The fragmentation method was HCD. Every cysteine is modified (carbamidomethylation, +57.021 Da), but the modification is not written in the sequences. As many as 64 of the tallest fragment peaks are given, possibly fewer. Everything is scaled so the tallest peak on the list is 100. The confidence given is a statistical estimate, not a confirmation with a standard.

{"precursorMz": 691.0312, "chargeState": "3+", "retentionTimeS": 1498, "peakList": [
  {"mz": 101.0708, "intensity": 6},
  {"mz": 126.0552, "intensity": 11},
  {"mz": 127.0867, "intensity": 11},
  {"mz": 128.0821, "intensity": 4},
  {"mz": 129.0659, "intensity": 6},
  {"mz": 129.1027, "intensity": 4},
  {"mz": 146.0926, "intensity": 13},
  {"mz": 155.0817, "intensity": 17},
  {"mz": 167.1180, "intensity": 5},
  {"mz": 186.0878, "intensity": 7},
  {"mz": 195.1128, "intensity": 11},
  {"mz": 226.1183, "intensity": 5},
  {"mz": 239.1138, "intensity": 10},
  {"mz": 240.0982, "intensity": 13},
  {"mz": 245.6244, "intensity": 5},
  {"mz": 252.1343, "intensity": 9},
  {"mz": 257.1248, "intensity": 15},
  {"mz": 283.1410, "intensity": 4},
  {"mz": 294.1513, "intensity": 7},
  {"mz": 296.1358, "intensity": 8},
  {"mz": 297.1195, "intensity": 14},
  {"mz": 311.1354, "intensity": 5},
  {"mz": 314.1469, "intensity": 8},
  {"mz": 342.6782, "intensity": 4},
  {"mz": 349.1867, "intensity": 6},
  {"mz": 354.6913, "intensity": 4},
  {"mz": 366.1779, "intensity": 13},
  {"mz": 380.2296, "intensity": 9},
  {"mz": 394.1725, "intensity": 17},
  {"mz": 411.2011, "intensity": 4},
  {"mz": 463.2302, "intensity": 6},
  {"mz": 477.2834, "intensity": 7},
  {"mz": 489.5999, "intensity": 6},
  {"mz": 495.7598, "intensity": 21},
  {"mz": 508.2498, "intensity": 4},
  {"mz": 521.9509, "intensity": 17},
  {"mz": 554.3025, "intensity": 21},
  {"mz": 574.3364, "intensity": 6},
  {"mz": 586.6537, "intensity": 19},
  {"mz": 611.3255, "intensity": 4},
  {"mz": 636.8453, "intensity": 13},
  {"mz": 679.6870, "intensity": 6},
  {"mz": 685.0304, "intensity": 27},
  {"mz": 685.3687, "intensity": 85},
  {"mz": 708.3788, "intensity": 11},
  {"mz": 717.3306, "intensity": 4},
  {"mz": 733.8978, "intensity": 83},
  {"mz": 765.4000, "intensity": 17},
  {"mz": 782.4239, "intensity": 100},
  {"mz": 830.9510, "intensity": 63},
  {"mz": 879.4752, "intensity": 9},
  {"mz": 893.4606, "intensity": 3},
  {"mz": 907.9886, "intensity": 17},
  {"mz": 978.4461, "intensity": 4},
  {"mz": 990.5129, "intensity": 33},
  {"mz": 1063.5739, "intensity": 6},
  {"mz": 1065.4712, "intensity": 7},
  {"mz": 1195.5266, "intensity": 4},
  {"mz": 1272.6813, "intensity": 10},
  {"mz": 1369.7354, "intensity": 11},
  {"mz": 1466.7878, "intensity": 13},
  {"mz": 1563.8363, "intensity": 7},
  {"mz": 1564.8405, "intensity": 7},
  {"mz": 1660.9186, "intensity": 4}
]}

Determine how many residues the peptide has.
The peptide is 21 residues long.

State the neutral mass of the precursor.
In daltons, 2070.072, from (m/z − 1.00728) × 3.

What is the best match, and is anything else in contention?
QQGPPPPPPGKPQGPPPQGGR, 0.99

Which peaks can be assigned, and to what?
  611.3255 y6+
  708.3788 y7+
  354.6913 y7++
  765.4000 y8+
  893.4606 y9+
  990.5129 y10+
  495.7598 y10++
  1272.6813 y13+
  636.8453 y13++
  1369.7354 y14+
  685.3687 y14++
  1466.7878 y15+
  733.8978 y15++
  1563.8363 y16+
  782.4239 y16++
  830.9510 y17++
  879.4752 y18++
  586.6537 y18+++
  907.9886 y19++
  257.1248 b2+
  314.1469 b3+
  411.2011 b4+
  508.2498 b5+
  239.1138 b2-H2O+
  240.0982 b2-NH3+
  296.1358 b3-H2O+
  297.1195 b3-NH3+
  394.1725 b4-NH3+
  1063.5739 b11-H2O+
  101.0708 a1+
  685.0304 precursor-H2O+++
  127.0867 internal GP-CO
  155.0817 internal GP
  167.1180 internal PP-CO
  186.0878 internal QG
  195.1128 internal PP
  226.1183 internal PQ
  252.1343 internal GPP
  283.1410 internal QGP
  349.1867 internal GPPP
  380.2296 internal PPGK
  477.2834 internal PPPGK
  574.3364 internal PPPPGK
  1564.8405 y16+ isotope